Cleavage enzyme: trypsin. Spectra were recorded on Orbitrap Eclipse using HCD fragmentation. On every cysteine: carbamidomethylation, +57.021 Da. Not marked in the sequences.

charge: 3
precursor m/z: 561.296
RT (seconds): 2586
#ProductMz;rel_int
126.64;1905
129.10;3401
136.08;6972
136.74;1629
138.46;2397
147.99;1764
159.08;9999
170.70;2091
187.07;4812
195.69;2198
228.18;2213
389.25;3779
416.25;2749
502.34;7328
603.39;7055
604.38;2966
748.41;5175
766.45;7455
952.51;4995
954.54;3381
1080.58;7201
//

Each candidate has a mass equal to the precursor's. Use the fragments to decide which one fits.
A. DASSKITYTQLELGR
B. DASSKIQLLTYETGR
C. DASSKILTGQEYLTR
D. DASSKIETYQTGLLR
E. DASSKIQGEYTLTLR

Answer: E

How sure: 0.99
Peak assignments: y3 389.25, y4 502.34, y5 603.39, y6 766.45, y8 952.51, y9 1080.58, y13++ 748.41, b2 187.07, a2 159.08, int. SSKI 416.25, Y immonium 136.08